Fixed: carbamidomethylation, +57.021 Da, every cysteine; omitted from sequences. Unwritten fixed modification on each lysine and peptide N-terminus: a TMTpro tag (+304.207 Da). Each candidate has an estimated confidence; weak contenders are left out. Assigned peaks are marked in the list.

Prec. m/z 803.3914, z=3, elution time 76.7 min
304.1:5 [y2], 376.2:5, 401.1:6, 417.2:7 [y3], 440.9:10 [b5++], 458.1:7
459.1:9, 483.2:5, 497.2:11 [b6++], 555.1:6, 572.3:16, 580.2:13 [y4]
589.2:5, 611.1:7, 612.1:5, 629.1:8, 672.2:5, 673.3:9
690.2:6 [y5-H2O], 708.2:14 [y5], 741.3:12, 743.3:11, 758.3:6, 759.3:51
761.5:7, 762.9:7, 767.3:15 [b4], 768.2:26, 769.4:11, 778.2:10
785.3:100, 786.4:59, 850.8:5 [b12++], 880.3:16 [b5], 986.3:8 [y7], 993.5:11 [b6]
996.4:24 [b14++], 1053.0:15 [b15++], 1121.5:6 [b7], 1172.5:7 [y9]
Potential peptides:
* FEGEILQDGEDYQYIER: 0.90
Modifications: only the fixed ones
Elemental formula: C101[13C]7H159N23[15N]2O37
Monoisotopic mass: 2407.1504 Da
Mass error: +0.8 ppm
Explained intensity: 31%
Bonds covered: 10 of 16
From protein: Nexilin (NEXN, Q0ZGT2)
Organism: Homo sapiens
Peptide ends: one end was not made by the enzyme
Order not shown by the fragments: F1-E4, G9-E10, D11-Y12, E16-R17

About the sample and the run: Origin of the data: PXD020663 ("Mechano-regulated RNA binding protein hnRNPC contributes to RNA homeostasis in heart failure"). In terms of species, the sample is from Homo sapiens. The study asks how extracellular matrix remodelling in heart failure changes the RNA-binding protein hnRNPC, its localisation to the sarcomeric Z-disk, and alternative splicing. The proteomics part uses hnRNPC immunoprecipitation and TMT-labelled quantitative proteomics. Cleaved with trypsin. Measured on Orbitrap Fusion Lumos (CID). Fragment m/z values are accurate only to about 0.5.